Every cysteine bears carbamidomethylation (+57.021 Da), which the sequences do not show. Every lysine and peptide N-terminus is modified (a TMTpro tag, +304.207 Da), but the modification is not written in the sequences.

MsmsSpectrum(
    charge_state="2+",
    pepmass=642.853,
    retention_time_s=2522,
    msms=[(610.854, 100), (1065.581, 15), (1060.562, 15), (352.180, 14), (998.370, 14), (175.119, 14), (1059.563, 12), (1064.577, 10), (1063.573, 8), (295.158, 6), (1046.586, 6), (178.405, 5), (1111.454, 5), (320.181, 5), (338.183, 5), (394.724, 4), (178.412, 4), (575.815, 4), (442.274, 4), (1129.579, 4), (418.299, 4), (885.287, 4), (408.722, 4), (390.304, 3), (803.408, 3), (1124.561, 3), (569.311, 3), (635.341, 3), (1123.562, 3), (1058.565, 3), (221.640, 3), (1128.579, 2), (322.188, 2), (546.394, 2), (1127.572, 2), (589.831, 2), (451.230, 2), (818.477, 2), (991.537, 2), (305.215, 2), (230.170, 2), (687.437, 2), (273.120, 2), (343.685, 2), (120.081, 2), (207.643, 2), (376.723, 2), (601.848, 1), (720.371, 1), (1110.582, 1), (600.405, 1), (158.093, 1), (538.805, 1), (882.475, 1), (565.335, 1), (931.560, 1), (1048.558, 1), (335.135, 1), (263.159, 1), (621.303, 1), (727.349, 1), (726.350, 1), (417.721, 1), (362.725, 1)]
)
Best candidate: LM(ox)VSMLDR (0.90)
Modified residues: oxidation on M2
Calculated mass: 1283.6902 Da
Share of listed intensity explained: 47%
Bond coverage: 5 of 7
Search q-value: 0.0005
Measured neutral mass: 1283.691 Da
Order not shown by the fragments: S4-M5, L6-D7
Assigned peaks: 610.854 = precursor-CH4SO++ | 352.180 = y6-NH3++ | 175.119 = y1 | 1046.586 = b7-CH4SO | 418.299 = b1 | 390.304 = a1 | 803.408 = y7-CH4SO | 818.477 = b5-CH4SO | 305.215 = tag ion | 687.437 = b4-CH4SO | 273.120 = y2-NH3 | 720.371 = y6 | 1110.582 = b7 | 600.405 = b3-CH4SO | 158.093 = y1-NH3 | 882.475 = b5 | 565.335 = b2 | 931.560 = b6-CH4SO | 621.303 = y5

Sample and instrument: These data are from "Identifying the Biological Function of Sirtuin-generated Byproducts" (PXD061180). The sample is from Homo sapiens. Recorded for this sample: strain: HCT116; material: cell lysate; extract: soluble fraction after 48-58 °C heat gradient; multiplexed treatments: water control, O-acetyl-ADP-ribose, ADP-ribose, nicotinamide, NAD, AMP (1 mM each). Digestion was done with trypsin. The instrument in this experiment was Orbitrap Fusion Lumos; ions were fragmented by HCD.